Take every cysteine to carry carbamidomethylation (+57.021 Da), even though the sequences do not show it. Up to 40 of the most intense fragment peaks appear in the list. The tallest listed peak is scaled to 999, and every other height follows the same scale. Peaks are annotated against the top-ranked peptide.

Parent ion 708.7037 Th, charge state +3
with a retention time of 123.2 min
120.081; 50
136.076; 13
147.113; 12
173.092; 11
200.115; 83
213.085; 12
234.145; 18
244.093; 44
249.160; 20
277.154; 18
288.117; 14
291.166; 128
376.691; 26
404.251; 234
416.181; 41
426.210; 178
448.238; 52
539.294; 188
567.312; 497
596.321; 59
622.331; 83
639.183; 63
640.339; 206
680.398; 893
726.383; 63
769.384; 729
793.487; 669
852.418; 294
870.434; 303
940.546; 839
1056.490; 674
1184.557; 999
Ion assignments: 147.113 = y1; 234.145 = y2; 291.166 = y3; 404.251 = y4; 567.312 = y5; 680.398 = y6; 793.487 = y7; 940.546 = y8; 200.115 = b1; 426.210 = b3; 539.294 = b4; 640.339 = b5; 769.384 = b6; 870.434 = b7; 1056.490 = b9; 1184.557 = b10; 622.331 = b5-H2O; 852.418 = b7-H2O; 173.092 = internal TA; 244.093 = internal DQ; 249.160 = internal LY-CO; 277.154 = internal LY; 288.117 = internal TAD; 120.081 = imm(F); 136.076 = imm(Y)
Call: [Carbamyl]-RPELTETADQFILYLGSK, fairly confident, 90%
Modifications: carbamylation on the N-terminus; Chemical formula: C95H150N24O31; Calculated monoisotopic mass: 2123.0899 Da; Backbone bonds with an ion: 15 of 17; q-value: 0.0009; Measured neutral mass: 2123.089 Da

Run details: This one is from Homo sapiens. The sample: clinical group: ovarian cancer metastasis; extract: ECM enrichment, urea solubilization, trypsin digest. The enzyme used for digestion was trypsin. The spectra were recorded on Q Exactive.